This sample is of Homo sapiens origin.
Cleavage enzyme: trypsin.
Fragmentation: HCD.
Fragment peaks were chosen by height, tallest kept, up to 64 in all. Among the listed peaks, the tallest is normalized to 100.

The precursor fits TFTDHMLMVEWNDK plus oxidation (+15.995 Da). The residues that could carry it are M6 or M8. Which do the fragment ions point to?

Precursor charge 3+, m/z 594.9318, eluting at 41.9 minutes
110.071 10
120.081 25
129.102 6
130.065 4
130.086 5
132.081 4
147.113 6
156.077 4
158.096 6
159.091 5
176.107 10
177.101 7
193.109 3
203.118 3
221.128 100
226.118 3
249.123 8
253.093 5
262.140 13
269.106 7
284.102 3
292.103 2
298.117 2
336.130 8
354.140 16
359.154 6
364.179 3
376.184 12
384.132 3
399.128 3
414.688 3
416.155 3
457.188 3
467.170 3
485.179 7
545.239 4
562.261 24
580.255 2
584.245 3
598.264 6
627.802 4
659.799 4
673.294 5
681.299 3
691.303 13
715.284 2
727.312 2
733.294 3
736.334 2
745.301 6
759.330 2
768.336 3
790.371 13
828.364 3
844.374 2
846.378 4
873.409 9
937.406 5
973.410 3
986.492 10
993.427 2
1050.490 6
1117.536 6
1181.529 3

The site turns out to be M8: TFTDHMLM(+15.99)VEWNDK. Compatible with b7 at 846.378, y7 at 937.406 and y8 at 1050.490: M8. Not compatible: M6.

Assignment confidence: near certain
Fragment matches:
Imm-H 110.071
Imm-F 120.081
y1-H2O 129.102
y1-NH3 130.086
y1 147.113
Imm-W 159.091
a2 221.128
b2 249.123
int DH 253.093
y2 262.140
int HM 269.106
int TDH-H2O 336.130
int TDH 354.140
y3-NH3 359.154
y3 376.184
int DHM 384.132
b7-H2O^2 414.688
int WND 416.155
int TDHM 485.179
y4-NH3 545.239
y4 562.261
b5-H2O 584.245
y10-CH4SO^2 627.802
y10^2 659.799
y5-H2O 673.294
y5 691.303
b6-H2O 715.284
b6 733.294
y6 790.371
b7-H2O 828.364
b7 846.378
y7-CH4SO 873.409
y7 937.406
y8-CH4SO 986.492
y8 1050.490
y9-CH4SO 1117.536
y9 1181.529